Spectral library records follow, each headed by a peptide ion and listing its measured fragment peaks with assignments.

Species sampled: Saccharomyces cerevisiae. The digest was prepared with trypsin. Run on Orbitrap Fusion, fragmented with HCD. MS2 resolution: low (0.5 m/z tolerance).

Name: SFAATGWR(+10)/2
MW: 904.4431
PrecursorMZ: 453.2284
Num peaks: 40
120.0 61 imm(F)
136.1 12
166.0 8
173.1 7
185.1 15 y1
187.1 11
191.0 7
197.1 8
201.1 10
207.1 100 a2
208.1 16
215.1 23
219.1 7
229.1 8
233.1 16
235.1 35 b2
243.1 8
298.1 7
306.2 11 b3
351.2 20
413.2 7
428.3 10 y3
461.3 8
464.3 9
492.2 9
492.8 20
529.3 23 y4
550.2 22
576.3 11
600.3 28 y5
601.3 8 y5 isotope
606.8 8
640.3 13
653.3 8 y6-H2O
664.4 16
671.3 81 y6
672.3 27 y6 isotope
690.3 12
711.5 6
793.4 8
Chance of being right: 99%

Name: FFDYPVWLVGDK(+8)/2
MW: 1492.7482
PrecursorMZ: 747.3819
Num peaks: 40
120.1 100
121.0 8
130.0 10
136.1 32 imm(Y)
137.0 12
159.0 7 imm(W)
173.1 18
185.1 8
197.1 7
201.1 12
217.1 7
245.2 13
267.0 75 a2
268.1 13
295.1 30 b2
327.2 14 y3
383.1 10
410.1 73 b3
411.1 18 b3 isotope
426.2 25 y4
427.2 7 y4 isotope
454.8 7
461.6 11
496.2 16
539.3 12 y5
540.2 8
545.2 12 a4
595.2 12
610.1 8
629.3 7
702.6 8
725.3 14 y6
726.3 9
920.5 7
921.5 64 y8
922.6 33 y8 isotope
1084.5 13 y9
1085.6 11 y9 isotope
1199.6 14 y10
1200.6 7 y10 isotope
Chance of being right: 99%

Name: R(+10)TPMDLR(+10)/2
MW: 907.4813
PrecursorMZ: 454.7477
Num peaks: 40
120.1 4
136.1 5
137.1 9
143.0 7
155.0 6
159.0 6
167.1 9 y1-H2O
171.0 4
185.1 17 y1
187.1 4
210.0 3
222.1 4
250.1 4 b2-H2O
268.1 5 b2
272.1 4
276.2 7
280.1 7 y2-H2O
297.3 5
298.2 100 y2
299.2 11
321.4 3
341.1 3
432.6 6
445.8 16 prec-H2O++
483.4 4
520.2 3
521.2 3
539.2 8
567.2 6
593.2 10 b5-H2O
610.4 4
611.3 58 b5
612.3 19 b5 isotope
638.2 4
639.2 3
641.3 6 y5
642.3 3
738.4 3
772.4 3
795.3 5
Chance of being right: 95%